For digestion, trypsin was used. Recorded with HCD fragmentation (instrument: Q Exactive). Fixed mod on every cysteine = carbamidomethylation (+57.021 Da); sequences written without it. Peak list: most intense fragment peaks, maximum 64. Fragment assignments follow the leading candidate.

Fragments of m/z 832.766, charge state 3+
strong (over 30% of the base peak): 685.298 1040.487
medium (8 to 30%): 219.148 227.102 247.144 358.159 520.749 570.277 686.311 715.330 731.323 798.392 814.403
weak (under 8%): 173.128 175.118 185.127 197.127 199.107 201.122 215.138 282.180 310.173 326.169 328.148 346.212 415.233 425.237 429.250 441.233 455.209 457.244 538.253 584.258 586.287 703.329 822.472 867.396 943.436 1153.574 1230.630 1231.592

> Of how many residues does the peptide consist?
It contains 21 residues.

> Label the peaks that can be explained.
310.173  y2 +YK
457.244  y3 +F
586.287  y4 +E
715.330  y5 +E
814.403  y6 +V
943.436  y7 +E
1040.487  y8 +P
520.749  y8++
1153.574  y9 +I
247.144  b2 +VF
346.212  b3 +V
1230.630  b11
415.233  b4-H2O
219.148  a2
173.128  int SL-CO
199.107  int PT
201.122  int SL
227.102  int PE
326.169  int PEV
328.148  int PTE
358.159  int LED
441.233  int LPTE
455.209  int PEVE
570.277  int PTELE
584.258  int PEVEE
685.298  int PTELED
731.323  int PEVEEF

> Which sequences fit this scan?
1) VFVSLPTELEDLIPEVEEFYK: 99%

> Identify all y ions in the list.
y2, y3, y4, y5, y6, y7, y8 and y9.